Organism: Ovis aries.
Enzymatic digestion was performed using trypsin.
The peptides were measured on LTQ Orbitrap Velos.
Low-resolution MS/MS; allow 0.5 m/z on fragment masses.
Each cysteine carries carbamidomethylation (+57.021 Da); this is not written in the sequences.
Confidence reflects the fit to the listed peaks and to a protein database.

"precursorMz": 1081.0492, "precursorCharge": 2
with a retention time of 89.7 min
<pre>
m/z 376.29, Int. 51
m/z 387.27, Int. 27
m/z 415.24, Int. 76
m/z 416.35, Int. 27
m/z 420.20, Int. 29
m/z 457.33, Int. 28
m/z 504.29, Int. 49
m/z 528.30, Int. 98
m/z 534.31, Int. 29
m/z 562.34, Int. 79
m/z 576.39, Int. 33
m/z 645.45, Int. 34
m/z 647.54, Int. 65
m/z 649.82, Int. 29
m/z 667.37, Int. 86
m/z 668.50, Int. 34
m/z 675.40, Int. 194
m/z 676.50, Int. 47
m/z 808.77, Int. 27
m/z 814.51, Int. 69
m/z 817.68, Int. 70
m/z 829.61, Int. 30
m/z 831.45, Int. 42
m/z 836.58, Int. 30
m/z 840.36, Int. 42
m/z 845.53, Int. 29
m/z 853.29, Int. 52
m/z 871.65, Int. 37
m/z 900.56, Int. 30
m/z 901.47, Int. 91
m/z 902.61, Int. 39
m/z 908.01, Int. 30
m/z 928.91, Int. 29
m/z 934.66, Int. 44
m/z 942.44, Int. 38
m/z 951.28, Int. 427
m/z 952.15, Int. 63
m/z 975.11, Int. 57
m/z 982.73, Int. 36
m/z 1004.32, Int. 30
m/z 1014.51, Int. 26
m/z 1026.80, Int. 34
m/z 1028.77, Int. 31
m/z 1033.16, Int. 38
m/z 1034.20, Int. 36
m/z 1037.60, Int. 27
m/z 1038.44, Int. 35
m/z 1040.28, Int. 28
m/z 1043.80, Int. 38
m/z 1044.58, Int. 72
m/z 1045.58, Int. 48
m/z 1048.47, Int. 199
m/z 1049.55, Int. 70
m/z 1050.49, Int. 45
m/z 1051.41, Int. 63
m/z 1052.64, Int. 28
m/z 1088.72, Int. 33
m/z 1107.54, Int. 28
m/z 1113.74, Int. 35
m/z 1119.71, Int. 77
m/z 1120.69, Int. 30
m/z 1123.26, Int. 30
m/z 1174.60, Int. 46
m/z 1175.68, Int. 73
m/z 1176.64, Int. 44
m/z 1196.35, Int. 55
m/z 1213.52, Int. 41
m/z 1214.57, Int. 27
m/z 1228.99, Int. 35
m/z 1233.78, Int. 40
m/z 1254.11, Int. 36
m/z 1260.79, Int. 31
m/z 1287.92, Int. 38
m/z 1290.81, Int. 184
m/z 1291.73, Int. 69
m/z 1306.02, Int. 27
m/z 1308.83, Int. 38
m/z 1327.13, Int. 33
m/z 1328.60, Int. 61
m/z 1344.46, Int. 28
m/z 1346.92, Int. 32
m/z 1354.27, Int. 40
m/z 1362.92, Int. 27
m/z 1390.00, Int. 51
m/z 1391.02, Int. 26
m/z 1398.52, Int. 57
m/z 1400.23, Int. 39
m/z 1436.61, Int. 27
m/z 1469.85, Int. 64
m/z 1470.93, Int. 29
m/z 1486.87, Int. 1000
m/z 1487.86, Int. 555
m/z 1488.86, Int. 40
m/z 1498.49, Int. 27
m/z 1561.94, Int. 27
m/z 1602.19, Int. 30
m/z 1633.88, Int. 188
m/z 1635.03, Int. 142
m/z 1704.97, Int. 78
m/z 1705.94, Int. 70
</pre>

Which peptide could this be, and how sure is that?
FLPVAFPVGNAFSFYQSNR (confidence 0.99)

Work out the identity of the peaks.
- 376.29: y3
- 457.33: b4
- 504.29: y4
- 528.30: b5
- 647.54: a6
- 667.37: y5
- 668.50: y5 isotope
- 675.40: b6
- 676.50: b6 isotope
- 814.51: y6
- 871.65: b8
- 901.47: y7
- 951.28: y17^2+
- 1048.47: y8
- 1049.55: y8 isotope
- 1113.74: b11
- 1119.71: y9
- 1120.69: y9 isotope
- 1233.78: y10
- 1260.79: b12
- 1290.81: y11
- 1291.73: y11 isotope
- 1469.85: y13-17
- 1470.93: y13-17 isotope
- 1486.87: y13
- 1487.86: y13 isotope
- 1633.88: y14
- 1635.03: y14 isotope
- 1704.97: y15
- 1705.94: y15 isotope

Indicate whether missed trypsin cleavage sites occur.
None were missed.

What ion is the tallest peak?
The ion at m/z 1486.87 is y13, corresponding to the last 13 residues (PVGNAFSFYQSNR), charge 1+.

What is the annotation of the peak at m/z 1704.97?
m/z 1704.97 is identified as y15, representing the last 15 residues (AFPVGNAFSFYQSNR), charge 1+.

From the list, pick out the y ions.
y3, y4, y5, y6, y7, y8, y9, y10, y11, y13, y14, y15 and y17.